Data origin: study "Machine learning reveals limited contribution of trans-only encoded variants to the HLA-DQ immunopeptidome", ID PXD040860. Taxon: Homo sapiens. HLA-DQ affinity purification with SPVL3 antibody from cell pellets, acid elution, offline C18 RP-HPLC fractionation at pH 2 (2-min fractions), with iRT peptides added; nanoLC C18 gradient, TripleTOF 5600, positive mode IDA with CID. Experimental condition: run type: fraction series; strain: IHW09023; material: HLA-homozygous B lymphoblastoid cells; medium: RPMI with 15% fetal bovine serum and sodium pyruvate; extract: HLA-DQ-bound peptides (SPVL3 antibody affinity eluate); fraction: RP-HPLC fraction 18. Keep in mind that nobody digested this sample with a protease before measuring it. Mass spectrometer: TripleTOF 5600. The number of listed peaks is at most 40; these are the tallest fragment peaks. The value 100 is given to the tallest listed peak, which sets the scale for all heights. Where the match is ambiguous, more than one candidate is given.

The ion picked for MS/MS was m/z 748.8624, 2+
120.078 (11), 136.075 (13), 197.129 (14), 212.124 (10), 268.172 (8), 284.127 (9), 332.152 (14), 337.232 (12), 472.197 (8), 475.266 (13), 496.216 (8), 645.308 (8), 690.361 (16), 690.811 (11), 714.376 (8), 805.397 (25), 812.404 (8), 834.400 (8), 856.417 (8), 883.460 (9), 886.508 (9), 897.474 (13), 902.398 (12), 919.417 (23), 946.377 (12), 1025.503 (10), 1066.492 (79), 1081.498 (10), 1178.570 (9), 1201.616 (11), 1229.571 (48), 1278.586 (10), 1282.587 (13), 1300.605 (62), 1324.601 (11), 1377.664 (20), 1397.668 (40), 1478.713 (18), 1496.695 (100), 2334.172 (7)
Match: VPAYFNDSQRQAT [secure]
PTMs: none | Chemical formula: C65H97N19O22 | Calculated mass: 1495.7056 Da | Precursor mass error: +3.1 ppm | Explained intensity: 59% | Bond coverage: 10 of 12 | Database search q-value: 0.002
Ion assignments:
- 120.078: immonium F
- 136.075: immonium Y
- 197.129: b2
- 268.172: b3
- 475.266: y4
- 496.216: AYFN internal
- 645.308: b11-NH3^2+
- 690.361: y6
- 690.811: y12-NH3^2+
- 805.397: y7
- 902.398: y8-NH3
- 919.417: y8
- 1066.492: y9
- 1178.570: b10
- 1229.571: y10
- 1282.587: y11-H2O
- 1300.605: y11
- 1377.664: b12
- 1397.668: y12